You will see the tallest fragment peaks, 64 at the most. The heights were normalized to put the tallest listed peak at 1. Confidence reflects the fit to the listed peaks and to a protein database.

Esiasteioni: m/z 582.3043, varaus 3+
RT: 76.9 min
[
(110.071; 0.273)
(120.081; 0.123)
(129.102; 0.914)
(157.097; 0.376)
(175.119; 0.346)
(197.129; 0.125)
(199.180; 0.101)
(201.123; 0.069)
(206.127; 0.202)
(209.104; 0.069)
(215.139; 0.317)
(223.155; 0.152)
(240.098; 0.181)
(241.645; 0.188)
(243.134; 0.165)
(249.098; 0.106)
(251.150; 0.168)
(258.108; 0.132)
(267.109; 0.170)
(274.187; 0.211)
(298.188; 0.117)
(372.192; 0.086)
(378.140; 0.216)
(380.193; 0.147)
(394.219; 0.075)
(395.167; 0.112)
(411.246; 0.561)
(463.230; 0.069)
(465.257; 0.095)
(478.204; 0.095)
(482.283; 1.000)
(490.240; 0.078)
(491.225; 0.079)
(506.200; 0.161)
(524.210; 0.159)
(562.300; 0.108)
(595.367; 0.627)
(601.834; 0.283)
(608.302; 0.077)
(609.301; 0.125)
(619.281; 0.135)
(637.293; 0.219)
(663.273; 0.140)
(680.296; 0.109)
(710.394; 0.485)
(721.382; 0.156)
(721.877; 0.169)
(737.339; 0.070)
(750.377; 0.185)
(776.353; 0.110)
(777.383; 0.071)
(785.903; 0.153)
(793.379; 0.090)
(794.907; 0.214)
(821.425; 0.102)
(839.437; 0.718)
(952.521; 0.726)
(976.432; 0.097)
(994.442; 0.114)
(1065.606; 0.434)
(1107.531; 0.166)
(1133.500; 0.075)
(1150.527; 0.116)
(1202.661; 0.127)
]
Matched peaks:
m/z 175.12: y1+
m/z 274.19: y2+
m/z 411.25: y3+
m/z 206.13: y3++
m/z 482.28: y4+
m/z 241.65: y4++
m/z 595.37: y5+
m/z 298.19: y5++
m/z 710.39: y6+
m/z 839.44: y7+
m/z 952.52: y8+
m/z 1065.61: y9+
m/z 1202.66: y10+
m/z 601.83: y10++
m/z 794.91: y13++
m/z 157.10: b1+
m/z 680.30: b5+
m/z 793.38: b6+
m/z 1150.53: b9+
m/z 785.90: b13++
m/z 394.22: y3-NH3+
m/z 465.26: y4-NH3+
m/z 821.43: y7-H2O+
m/z 721.38: y12-H2O++
m/z 721.88: y12-NH3++
m/z 663.27: b5-NH3+
m/z 776.35: b6-NH3+
m/z 777.38: b13-NH3++
m/z 129.10: a1+
m/z 209.10: internal AH
m/z 215.14: internal LE-CO
m/z 223.16: internal HL-CO
m/z 240.10: internal EQ-H2O
m/z 243.13: internal LE
m/z 249.10: internal EH-H2O
m/z 251.15: internal HL
m/z 258.11: internal EQ
m/z 267.11: internal EH
m/z 380.19: internal EHL
m/z 395.17: internal QEH
m/z 524.21: internal EQEH
m/z 110.07: Imm-H
Top candidate: [Carbamyl]-LEQEHLLEDIAHVR
Probability: 99%
Modified residues: carbamylation on the N-terminus | Chemical formula: C75H121N23O25 | Calculated monoisotopic mass: 1743.8904 Da | Explained intensity: 81% | Protein: Neurofilament heavy polypeptide (NEFH, P12036) | Location: 169-182 | Species: Homo sapiens | Order not shown by the fragments: E2-E4

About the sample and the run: The biological material was derived from Homo sapiens. Conditions of this sample: clinical group: histologically normal; time: adult; material: spinal cord; extract: basic reversed-phase peptide fractionation; method: basic reversed-phase fractionation, LTQ Orbitrap Elite; fraction: 04. Digest: trypsin. Ions fragmented via HCD.